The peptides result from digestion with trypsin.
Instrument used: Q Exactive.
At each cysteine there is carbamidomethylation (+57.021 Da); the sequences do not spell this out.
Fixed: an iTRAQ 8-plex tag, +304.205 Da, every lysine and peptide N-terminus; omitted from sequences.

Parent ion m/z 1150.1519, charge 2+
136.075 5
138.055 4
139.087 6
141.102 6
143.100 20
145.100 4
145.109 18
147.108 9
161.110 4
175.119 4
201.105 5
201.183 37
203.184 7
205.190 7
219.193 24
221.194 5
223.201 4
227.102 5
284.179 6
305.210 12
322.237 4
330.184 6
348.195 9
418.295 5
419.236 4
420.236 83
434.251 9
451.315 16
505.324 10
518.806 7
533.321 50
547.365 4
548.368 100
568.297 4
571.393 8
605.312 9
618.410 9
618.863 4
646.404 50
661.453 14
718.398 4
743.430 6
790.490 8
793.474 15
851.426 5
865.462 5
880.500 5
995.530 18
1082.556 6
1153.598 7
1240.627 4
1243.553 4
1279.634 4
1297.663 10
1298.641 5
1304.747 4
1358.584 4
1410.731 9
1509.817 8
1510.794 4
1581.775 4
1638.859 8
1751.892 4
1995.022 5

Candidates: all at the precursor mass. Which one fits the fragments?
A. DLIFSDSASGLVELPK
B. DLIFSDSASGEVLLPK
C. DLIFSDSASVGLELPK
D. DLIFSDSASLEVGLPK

Best fit: A
Number of matched b and y ions: 18 for A, 15 for B, 16 for C and 14 for D.

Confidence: 99%
Fragment annotation:
y(2): 548.368
b(1): 420.236
b(2): 533.321
b(3): 646.404
b(6): 995.530
y(1): 451.315
b(4): 793.474
y(3): 661.453
whole tag: 305.210
b(10): 1297.663
a(2): 505.324
a(3): 618.410
b(11): 1410.731
b(13): 1638.859
y(4): 790.490
b(12): 1509.817
b(8): 1153.598
b(7): 1082.556
b(5): 880.500
b(10)-H2O: 1279.634
y(10): 1304.747
b(9): 1240.627